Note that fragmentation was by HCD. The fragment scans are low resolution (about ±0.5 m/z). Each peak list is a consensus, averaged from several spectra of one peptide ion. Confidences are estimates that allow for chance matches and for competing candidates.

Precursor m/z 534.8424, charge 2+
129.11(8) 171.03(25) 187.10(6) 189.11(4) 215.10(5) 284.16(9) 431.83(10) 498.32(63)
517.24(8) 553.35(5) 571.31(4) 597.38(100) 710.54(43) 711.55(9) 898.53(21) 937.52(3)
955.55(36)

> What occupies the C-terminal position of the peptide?
R, arginine.

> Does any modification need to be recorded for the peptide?
Nope.

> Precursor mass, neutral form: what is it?
The expression (m/z − 1.00728) × 2 evaluates to 1067.670 Da.

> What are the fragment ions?
y4 at 498.32, y5 at 597.38, y6 at 710.54, y8 at 898.53, y9 at 955.55, b2 at 171.03, b6 at 571.31, y9-H2O at 937.52, b6-H2O at 553.35, y6 M+1 at 711.55

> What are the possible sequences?
LGSTLVIPLR
Conf.: 99%
Other possibilities: n/a

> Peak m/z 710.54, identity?
m/z 710.54, ion y6, the last 6 residues (LVIPLR), charge 1+.

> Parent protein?
Sensor histidine kinase BtsS (btsS, P0AD14), residues 307 to 316.